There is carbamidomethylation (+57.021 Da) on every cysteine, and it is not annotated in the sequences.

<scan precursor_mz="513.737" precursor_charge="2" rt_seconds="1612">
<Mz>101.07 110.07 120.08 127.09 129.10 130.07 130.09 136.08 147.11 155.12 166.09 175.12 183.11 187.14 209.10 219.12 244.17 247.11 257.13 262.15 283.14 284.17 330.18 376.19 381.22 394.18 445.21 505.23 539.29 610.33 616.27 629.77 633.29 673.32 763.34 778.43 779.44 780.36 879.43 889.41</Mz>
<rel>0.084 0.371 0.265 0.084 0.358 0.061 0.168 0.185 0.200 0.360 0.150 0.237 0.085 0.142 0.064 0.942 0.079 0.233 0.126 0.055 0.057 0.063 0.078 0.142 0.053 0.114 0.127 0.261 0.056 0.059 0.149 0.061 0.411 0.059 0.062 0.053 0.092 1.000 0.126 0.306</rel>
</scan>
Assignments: y1 +R at 175.12, y2 +S at 262.15, y3 +N at 376.19, y4 +E at 505.23, y5 +Q at 633.29, y6 +F at 780.36, y7 +V at 879.43, b2 +M[Oxidation]V at 247.11, b3 +F at 394.18, y5-NH3 at 616.27, y6-NH3 at 763.34, b2-CH4SO at 183.11, b3-CH4SO at 330.18, a2 at 219.12, Q immonium at 101.07, F immonium at 120.08
Peptide candidates:
1. M[Oxidation]VFQENSR, probability 0.99
Modified residues: oxidation on M1
Protein's organism: Homo sapiens
Precursor neutral mass: 1025.459 Da

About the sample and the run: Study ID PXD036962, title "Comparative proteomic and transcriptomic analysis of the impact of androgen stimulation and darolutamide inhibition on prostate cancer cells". The sample comes from Homo sapiens. Sample conditions: strain: VCaP; material: prostate cancer cell line. Peptides were produced with trypsin as the protease. Setup: Q Exactive Plus, HCD.